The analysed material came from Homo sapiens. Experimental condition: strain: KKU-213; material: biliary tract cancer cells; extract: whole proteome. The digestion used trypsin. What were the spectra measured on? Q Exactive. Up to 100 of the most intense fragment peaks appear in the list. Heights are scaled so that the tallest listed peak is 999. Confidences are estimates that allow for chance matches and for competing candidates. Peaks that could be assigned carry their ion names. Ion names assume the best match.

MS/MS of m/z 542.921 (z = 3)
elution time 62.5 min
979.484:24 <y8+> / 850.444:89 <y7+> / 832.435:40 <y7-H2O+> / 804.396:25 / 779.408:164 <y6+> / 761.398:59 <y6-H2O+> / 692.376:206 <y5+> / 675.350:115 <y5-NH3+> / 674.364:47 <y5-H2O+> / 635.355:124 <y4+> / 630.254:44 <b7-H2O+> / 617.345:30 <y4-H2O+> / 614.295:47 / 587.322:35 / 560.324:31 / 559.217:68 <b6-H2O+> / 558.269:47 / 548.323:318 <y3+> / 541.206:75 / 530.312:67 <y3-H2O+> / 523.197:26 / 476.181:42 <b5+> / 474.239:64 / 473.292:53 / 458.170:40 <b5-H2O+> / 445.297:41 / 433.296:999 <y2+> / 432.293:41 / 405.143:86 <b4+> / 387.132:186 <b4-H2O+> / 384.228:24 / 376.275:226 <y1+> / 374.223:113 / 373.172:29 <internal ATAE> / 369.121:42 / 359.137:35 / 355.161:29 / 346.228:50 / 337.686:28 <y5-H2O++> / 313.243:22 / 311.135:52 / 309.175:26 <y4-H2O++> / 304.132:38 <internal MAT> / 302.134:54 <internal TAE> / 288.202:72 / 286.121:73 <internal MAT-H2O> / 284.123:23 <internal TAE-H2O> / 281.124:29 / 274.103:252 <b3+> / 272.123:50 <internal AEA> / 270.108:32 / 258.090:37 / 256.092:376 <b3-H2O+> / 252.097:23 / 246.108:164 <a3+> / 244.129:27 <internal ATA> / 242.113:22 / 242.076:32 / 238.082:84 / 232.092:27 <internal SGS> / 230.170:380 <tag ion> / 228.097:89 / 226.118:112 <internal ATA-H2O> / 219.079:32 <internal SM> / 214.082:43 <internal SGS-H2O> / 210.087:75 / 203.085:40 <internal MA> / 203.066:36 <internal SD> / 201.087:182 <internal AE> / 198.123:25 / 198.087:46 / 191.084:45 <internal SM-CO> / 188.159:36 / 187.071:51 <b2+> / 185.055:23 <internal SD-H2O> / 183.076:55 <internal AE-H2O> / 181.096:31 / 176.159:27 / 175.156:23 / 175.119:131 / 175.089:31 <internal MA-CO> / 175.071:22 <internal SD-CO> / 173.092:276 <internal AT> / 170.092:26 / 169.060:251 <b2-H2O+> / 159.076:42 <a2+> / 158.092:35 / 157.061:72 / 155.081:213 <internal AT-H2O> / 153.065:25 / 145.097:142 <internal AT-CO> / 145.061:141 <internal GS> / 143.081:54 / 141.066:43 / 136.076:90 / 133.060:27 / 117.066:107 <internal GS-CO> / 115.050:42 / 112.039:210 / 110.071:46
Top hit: [Acetyl]-SGSMATAEASGSDGK[TMT6plex] [very high, 99%]
Monoisotopic mass: 1625.7406 Da | Bond coverage: 12 of 14 | Observed mass: 1625.741 Da | Order taken from the database: S1-G2, T6-A7